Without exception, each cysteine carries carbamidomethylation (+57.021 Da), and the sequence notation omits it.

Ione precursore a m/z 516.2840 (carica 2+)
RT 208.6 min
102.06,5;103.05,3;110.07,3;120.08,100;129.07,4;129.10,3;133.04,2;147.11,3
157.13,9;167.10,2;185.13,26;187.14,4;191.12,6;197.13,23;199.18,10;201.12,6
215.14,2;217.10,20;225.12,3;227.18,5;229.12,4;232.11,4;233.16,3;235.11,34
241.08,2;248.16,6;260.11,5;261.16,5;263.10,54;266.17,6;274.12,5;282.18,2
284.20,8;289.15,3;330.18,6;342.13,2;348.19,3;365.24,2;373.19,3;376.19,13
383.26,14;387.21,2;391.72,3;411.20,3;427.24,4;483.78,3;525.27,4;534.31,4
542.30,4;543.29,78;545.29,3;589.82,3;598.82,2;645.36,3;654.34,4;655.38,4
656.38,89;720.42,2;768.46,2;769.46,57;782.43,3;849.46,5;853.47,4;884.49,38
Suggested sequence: FN(deam)ILGTHTK (90%)
Mods: deamidation on N2 | Molecular formula: C47H74N12O14 | Explained intensity: 69% | Protein's organism: Homo sapiens | Precursor neutral mass: 1030.553 Da | Order not fixed by the main ion series: G5-H7
Peaks accounted for: imm H (110.07) | imm F (120.08) | y_1-18 (129.10) | y_1 (147.11) | int(IL-28) (199.18) | int(N(deam)I-28) (201.12) | int(IL) (227.18) | int(N(deam)I) (229.12) | a_2 (235.11) | y_2 (248.16) | b_2 (263.10) | int(ILG) (284.20) | a_3 (348.19) | b_3 (376.19) | y_5-18 (525.27) | y_5 (543.29) | y_6 (656.38) | y_7 (769.46) | y_8 (884.49)

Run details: The biological material was derived from Homo sapiens. Sample conditions: material: formalin-fixed paraffin-embedded tumor tissue; clinical group: diffuse large B-cell lymphoma; mixed: patient tumor and super-SILAC cell line standard; extract: tryptic peptides, strong anion exchange fractionation. Protease: trypsin. Peptide fragmentation: HCD.